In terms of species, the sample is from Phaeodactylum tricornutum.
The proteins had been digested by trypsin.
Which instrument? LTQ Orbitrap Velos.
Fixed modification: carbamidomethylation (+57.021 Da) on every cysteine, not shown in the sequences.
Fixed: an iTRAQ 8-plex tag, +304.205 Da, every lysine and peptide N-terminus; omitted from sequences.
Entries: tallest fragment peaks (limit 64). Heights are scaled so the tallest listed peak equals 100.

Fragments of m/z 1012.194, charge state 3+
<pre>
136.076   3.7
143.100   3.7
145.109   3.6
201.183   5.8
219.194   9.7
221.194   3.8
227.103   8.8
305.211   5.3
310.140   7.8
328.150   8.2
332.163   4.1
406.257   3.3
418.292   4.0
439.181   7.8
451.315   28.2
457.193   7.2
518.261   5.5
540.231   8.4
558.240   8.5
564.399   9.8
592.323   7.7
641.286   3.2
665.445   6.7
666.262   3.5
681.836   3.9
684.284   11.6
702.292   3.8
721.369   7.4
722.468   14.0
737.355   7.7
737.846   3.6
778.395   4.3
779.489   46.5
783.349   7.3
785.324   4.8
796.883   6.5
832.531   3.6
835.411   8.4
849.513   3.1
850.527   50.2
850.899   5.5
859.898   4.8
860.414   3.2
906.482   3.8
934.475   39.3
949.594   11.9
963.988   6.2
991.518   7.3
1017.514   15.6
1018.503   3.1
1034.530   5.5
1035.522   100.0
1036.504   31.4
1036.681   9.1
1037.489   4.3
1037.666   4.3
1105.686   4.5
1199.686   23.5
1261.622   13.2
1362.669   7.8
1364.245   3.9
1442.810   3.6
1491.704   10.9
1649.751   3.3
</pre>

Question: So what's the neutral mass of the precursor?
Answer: Computed: 3033.560 Da. Method: (m/z − 1.00728) × 3.

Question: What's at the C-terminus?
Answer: K (lysine).

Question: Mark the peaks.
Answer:
mz,ion
136.08,immonium Y
227.10,PE internal
305.21,intact tag
310.14,TPE-H2O internal
328.15,TPE internal
406.26,b1
451.32,y1
457.19,PETE internal
558.24,PETET internal
564.40,y2
592.32,b3
665.45,y3
721.37,b4
722.47,y4
778.40,b5
779.49,y5
835.41,b6
850.53,y6
906.48,a7
934.48,b7
949.59,y7
991.52,y17-H2O++
1017.51,b8-H2O
1035.52,b8
1199.69,y9
1261.62,b10
1362.67,b11
1442.81,y12
1491.70,b12

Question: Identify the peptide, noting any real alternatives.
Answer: TADEGGVTPETETGSVYSVAGGTIK (confidence 0.99)

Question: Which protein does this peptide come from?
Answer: Uncharacterized protein (PHATRDRAFT_47571, B7G449), residues 235 to 259.

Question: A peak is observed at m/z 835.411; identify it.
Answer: The peak at m/z 835.411 comes from b6, that is, the first 6 residues (TADEGG), charge 1+.

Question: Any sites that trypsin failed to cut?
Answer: There are none.